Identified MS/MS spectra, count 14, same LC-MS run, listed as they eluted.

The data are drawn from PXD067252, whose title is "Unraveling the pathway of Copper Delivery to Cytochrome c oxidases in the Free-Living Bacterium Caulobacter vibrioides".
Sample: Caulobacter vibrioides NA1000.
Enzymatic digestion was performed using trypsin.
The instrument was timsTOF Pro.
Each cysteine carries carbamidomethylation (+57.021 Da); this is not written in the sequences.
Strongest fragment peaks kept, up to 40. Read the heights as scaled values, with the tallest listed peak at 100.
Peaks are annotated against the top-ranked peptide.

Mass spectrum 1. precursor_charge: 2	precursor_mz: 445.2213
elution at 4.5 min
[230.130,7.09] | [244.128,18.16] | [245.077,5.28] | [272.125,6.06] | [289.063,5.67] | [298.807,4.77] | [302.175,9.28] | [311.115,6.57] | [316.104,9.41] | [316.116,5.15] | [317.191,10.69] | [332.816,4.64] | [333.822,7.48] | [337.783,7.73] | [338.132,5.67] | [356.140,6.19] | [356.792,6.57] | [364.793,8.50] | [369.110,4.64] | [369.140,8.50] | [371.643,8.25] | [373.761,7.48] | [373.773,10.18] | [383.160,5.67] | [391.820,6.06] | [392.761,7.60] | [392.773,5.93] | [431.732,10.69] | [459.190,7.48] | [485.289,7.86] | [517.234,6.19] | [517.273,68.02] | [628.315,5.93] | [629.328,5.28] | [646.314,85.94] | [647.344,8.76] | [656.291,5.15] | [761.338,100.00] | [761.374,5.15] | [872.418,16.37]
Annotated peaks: 244.128 (b2); 245.077 (int DE); 272.125 (int AEA); 316.116 (int DEA); 317.191 (y3); 356.140 (b3-NH3); 517.273 (y5); 646.314 (y6); 761.338 (y7)
First choice: KDEAEAAR
ID confidence: 98%
PTMs: none; Chemical formula: C35H60N12O15; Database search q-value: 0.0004

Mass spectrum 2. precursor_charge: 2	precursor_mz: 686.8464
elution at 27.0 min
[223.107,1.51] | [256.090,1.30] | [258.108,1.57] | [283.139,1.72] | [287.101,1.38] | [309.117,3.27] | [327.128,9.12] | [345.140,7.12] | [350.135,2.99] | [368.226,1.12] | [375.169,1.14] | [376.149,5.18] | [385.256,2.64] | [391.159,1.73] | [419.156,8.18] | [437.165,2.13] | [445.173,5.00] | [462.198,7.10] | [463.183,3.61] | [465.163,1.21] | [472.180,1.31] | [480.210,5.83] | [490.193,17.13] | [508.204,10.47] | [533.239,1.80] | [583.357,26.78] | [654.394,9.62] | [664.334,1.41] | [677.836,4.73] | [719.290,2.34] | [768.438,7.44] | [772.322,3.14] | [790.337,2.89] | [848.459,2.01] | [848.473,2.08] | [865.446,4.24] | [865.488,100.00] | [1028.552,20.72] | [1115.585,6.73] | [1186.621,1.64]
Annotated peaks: 258.108 (b3); 283.139 (int PNA); 327.128 (b4-H2O); 345.140 (b4); 368.226 (y3-NH3); 375.169 (int YPN); 385.256 (y3); 437.165 (int DASY); 462.198 (int SYPN); 480.210 (a5); 490.193 (b5-H2O); 508.204 (b5); 583.357 (y5); 654.394 (y6); 677.836 (precursor-H2O++); 768.438 (y7); 772.322 (b8-H2O); 790.337 (b8); 848.459 (y8-NH3); 865.488 (y8); 1028.552 (y9); 1115.585 (y10); 1186.621 (y11)
First choice: ADASYPNAPTPIR
ID confidence: 99%
PTMs: none; Chemical formula: C60H93N17O20; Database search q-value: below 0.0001

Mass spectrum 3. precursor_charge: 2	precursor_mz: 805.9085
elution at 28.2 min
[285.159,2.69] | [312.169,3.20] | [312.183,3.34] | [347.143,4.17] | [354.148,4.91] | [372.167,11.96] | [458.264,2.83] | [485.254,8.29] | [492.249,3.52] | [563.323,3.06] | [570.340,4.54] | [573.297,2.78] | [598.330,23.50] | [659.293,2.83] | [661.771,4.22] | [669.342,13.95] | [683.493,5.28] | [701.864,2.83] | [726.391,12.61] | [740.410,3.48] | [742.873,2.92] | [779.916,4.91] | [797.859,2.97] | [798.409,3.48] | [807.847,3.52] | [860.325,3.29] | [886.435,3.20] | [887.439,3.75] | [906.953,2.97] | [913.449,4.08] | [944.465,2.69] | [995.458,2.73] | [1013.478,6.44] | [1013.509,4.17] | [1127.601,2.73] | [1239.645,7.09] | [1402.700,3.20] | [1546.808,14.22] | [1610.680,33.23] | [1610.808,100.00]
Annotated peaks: 312.183 (y2); 372.167 (b3); 485.254 (b4); 570.340 (a5); 598.330 (b5); 669.342 (y5); 701.864 (y12++); 726.391 (b7); 995.458 (y9-H2O); 1013.478 (y9); 1239.645 (y11); 1402.700 (y12); 1610.808 (precursor)
First choice: HAYLLGASEPLM[Oxidation]HR
ID confidence: 99%
PTMs: oxidation on M12; Chemical formula: C71H111N21O20S; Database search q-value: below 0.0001

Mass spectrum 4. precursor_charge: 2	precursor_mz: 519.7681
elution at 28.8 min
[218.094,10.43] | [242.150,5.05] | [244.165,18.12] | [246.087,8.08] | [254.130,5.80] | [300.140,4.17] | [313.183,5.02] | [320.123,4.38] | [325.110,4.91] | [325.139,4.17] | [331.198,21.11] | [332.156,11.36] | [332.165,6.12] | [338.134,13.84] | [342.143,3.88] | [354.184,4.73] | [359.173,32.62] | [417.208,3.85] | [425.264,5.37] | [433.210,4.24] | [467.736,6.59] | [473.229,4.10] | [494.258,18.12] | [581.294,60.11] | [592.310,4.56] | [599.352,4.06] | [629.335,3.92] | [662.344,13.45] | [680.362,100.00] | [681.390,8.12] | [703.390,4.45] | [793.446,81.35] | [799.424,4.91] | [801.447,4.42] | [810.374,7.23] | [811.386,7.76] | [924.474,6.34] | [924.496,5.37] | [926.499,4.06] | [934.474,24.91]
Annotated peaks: 218.094 (a2); 244.165 (y2); 246.087 (b2); 313.183 (y3-H2O); 320.123 (int SYS-H2O); 331.198 (y3); 332.165 (y6-NH3++); 338.134 (int SYS); 342.143 (b3-NH3); 359.173 (b3); 494.258 (y4); 581.294 (y5); 662.344 (y6-H2O); 680.362 (y6); 793.446 (y7); 924.496 (y8)
First choice: NMLVSYSPK
ID confidence: 99%
PTMs: none; Chemical formula: C46H75N11O14S; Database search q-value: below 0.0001

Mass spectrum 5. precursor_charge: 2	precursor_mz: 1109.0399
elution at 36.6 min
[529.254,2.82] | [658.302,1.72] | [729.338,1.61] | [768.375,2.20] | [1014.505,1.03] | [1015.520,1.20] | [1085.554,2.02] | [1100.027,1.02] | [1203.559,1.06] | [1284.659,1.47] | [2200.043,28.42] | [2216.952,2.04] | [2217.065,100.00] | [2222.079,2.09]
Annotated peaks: 529.254 (b5); 658.302 (b6); 729.338 (b7); 768.375 (y6); 1014.505 (y8); 1085.554 (y9); 1100.027 (precursor-H2O++); 1203.559 (b12); 1284.659 (y11); 2217.065 (precursor)
First choice: QSALEEAGFQAAFVQDNHVR
ID confidence: 90%
PTMs: none; Chemical formula: C96H145N29O32; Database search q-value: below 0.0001

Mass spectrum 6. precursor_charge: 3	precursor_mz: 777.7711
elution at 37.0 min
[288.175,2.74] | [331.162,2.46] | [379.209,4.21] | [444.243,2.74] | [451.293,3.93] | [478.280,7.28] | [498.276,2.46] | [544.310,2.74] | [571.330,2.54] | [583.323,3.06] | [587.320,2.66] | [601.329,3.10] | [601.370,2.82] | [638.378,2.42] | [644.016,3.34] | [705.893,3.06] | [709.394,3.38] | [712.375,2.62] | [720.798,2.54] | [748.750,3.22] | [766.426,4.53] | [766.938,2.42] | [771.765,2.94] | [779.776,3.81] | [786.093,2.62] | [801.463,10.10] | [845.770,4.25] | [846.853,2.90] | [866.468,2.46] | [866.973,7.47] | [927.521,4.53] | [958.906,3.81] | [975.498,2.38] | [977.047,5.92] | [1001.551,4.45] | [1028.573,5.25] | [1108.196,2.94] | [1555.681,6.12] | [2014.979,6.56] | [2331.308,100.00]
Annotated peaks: 331.162 (int SDK); 379.209 (b4); 444.243 (int ISDK); 478.280 (b5); 571.330 (y11++); 587.320 (b12-NH3++); 601.370 (y6); 705.893 (y14++); 709.394 (b14++); 771.765 (precursor-H2O+++); 801.463 (b16++); 927.521 (y18++); 977.047 (y19++); 1001.551 (b10-NH3); 1028.573 (y10); 2331.308 (precursor)
First choice: AGLHVISDKPATLNLAEAQALAK
ID confidence: 90%
PTMs: none; Chemical formula: C103H175N29O32; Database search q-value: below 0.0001

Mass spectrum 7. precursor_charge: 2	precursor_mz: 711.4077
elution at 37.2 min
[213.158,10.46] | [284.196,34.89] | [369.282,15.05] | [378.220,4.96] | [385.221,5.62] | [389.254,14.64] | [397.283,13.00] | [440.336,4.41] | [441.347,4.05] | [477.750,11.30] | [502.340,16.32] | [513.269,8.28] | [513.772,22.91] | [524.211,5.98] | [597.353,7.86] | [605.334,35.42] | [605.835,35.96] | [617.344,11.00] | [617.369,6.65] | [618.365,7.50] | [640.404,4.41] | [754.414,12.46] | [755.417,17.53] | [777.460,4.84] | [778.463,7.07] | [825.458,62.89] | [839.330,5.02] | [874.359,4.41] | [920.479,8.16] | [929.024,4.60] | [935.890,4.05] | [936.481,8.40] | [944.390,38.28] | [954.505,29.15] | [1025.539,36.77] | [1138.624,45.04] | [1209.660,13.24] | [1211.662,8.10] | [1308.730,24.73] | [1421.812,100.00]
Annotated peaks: 213.158 (b2); 284.196 (b3); 389.254 (y3); 397.283 (b4); 477.750 (y8++); 502.340 (y4); 513.269 (y9++); 597.353 (b6); 605.334 (y11++); 605.835 (y11++ isotope); 617.369 (y5); 754.414 (y6); 825.458 (y7); 920.479 (b9); 936.481 (y8-H2O); 954.505 (y8); 1025.539 (y9); 1138.624 (y10); 1209.660 (y11); 1308.730 (y12); 1421.812 (precursor)
First choice: IVALAEAHDLLTR
ID confidence: 99%
PTMs: none; Chemical formula: C63H108N18O19; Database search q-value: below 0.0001

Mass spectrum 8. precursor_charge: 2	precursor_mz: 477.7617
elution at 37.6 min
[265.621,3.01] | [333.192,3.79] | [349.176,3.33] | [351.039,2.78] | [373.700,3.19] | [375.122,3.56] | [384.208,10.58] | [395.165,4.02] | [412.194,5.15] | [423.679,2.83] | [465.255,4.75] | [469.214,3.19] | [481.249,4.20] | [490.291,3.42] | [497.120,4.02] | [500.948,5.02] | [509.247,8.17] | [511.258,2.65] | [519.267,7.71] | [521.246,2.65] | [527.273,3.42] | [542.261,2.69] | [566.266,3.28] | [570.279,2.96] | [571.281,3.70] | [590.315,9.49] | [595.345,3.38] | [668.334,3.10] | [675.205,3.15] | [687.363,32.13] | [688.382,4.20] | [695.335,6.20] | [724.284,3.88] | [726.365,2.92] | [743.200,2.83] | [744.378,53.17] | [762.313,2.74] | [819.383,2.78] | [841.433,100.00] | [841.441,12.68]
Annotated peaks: 333.192 (y2); 509.247 (int PGPAW); 519.267 (y3); 590.315 (y4); 687.363 (y5); 744.378 (y6); 841.433 (y7)
First choice: LPGPAWWK
ID confidence: 99%
PTMs: none; Chemical formula: C49H67N11O9; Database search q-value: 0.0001

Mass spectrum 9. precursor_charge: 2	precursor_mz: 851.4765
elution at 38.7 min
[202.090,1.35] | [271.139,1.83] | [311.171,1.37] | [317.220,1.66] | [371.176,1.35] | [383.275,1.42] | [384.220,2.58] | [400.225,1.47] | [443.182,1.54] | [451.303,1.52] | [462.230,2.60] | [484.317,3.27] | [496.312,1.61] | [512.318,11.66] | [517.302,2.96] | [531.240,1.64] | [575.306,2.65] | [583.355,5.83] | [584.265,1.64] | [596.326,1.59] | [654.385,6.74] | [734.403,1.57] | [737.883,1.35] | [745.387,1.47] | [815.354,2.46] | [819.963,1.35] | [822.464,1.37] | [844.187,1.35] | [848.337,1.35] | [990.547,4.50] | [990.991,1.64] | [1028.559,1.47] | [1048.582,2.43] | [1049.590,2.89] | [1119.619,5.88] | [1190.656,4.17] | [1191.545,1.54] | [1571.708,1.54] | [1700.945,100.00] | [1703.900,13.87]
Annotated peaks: 271.139 (int AQA); 311.171 (b3-NH3); 462.230 (y4); 512.318 (b5); 575.306 (y5); 583.355 (b6); 654.385 (b7); 1048.582 (y10); 1049.590 (y10 isotope); 1119.619 (y11); 1190.656 (y12)
First choice: KAQALAAGGLFVLGTER
ID confidence: 90%
PTMs: none; Chemical formula: C76H128N22O22; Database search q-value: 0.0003

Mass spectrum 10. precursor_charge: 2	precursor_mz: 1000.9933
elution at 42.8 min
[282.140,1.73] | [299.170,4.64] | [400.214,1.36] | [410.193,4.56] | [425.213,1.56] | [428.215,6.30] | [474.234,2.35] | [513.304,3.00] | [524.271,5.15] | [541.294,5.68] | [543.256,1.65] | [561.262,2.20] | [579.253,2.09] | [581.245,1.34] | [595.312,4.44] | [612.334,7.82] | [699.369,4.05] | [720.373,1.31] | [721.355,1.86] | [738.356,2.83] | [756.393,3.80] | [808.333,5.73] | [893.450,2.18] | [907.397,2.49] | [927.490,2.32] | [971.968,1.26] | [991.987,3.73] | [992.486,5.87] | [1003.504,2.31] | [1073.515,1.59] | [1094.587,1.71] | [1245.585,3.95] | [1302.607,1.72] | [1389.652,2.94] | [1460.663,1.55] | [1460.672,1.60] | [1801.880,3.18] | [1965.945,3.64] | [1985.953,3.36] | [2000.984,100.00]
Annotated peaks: 282.140 (b3-NH3); 299.170 (b3); 428.215 (b4); 513.304 (a5); 524.271 (b5-NH3); 541.294 (b5); 579.253 (y4); 595.312 (b6-NH3); 612.334 (b6); 699.369 (b7); 756.393 (b8); 808.333 (y6); 893.450 (b10-NH3); 907.397 (y7); 991.987 (precursor-H2O++); 992.486 (precursor-NH3++); 1073.515 (y9-H2O); 1094.587 (b12); 1245.585 (y11); 1302.607 (y12); 1389.652 (y13); 1460.672 (y14); 1801.880 (y17); 2000.984 (precursor)
First choice: QAVEIASGPGALVNDWMDK
ID confidence: 99%
PTMs: none; Chemical formula: C87H137N23O29S; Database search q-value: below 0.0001

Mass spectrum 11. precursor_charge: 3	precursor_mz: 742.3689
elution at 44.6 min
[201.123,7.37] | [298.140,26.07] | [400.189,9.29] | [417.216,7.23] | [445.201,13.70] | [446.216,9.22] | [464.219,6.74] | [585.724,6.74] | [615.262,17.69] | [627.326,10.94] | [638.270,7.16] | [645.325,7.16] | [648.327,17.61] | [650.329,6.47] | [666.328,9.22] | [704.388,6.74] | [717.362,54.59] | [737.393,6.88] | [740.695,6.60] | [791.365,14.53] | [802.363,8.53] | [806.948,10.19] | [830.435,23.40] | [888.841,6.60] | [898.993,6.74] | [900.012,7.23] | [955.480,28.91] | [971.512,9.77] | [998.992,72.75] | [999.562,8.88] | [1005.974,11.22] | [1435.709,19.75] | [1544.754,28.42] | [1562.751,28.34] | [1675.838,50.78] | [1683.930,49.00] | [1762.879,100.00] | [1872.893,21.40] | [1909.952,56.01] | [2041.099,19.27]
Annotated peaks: 201.123 (a2); 298.140 (b3-H2O); 445.201 (b4-H2O); 645.325 (b6-H2O); 648.327 (y8); 666.328 (y20+++); 717.362 (y15++); 955.480 (y19++); 998.992 (y20++); 1544.754 (y16-H2O); 1562.751 (y16); 1675.838 (y17); 1762.879 (y18); 1909.952 (y19)
First choice: DISFSLEPGSFHFLTGASGAGK
ID confidence: 90%
PTMs: none; Chemical formula: C101H149N25O32; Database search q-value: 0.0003

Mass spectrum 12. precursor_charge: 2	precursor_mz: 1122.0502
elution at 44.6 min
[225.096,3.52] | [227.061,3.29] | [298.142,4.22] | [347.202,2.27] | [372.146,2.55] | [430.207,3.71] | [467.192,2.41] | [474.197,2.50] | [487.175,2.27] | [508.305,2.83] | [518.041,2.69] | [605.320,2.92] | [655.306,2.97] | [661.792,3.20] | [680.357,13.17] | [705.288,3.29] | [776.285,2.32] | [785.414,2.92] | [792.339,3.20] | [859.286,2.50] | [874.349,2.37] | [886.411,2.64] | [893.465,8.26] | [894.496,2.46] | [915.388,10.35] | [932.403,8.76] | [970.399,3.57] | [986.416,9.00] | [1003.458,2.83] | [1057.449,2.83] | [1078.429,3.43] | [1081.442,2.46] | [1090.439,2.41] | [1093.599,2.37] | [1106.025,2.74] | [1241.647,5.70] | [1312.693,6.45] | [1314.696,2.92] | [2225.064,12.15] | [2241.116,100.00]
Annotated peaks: 372.146 (int NEQ); 487.175 (int NEQD); 508.305 (y4); 605.320 (y5-H2O); 680.357 (y6); 705.288 (b6); 893.465 (y8); 915.388 (b8-NH3); 932.403 (b8); 986.416 (b9-NH3); 1003.458 (b9); 1093.599 (y10)
First choice: AFNEQDNIAFSINVGDVVYK
ID confidence: 90%
PTMs: none; Chemical formula: C101H151N25O33; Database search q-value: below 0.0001

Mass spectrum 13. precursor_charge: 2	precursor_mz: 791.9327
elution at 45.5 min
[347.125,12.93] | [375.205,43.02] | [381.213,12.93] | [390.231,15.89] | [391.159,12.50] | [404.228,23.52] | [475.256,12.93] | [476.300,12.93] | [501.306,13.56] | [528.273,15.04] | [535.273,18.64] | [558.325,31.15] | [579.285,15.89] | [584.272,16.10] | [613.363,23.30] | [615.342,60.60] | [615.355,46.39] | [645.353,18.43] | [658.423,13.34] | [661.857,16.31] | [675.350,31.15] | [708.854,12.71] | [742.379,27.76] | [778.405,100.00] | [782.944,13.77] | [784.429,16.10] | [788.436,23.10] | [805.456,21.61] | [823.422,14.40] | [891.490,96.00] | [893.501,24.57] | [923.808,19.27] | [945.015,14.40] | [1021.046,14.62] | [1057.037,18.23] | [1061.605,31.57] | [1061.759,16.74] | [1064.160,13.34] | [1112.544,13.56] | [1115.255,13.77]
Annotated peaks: 390.231 (y4); 558.325 (y6); 579.285 (b5); 615.342 (y7); 661.857 (y13++); 675.350 (b6-NH3); 778.405 (y8); 788.436 (b7-NH3); 805.456 (b7); 891.490 (y9); 1061.605 (y11)
First choice: FLFNGLLYGPAVSGK
ID confidence: 99%
PTMs: none; Chemical formula: C77H115N17O19; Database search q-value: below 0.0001

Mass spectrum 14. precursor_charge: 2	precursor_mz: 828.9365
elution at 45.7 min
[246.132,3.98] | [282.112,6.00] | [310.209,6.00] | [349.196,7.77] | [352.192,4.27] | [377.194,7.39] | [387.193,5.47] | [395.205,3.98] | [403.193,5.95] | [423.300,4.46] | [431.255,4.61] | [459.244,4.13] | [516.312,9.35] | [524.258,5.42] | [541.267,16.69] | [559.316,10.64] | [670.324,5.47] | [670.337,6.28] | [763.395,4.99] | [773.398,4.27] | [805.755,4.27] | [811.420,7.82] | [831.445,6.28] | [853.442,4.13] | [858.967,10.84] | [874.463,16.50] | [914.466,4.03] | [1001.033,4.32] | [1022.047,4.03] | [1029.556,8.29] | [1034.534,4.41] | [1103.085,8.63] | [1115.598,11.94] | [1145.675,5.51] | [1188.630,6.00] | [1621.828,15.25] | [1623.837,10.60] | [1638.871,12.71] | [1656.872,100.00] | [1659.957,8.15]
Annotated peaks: 377.194 (b4-H2O); 395.205 (b4); 516.312 (y4); 524.258 (b5-H2O); 670.337 (b7); 763.395 (b14++); 874.463 (y7); 1115.598 (y10); 1656.872 (precursor)
First choice: GHSIFGAIEQTVERI
ID confidence: 90%
PTMs: none; Chemical formula: C73H117N21O23; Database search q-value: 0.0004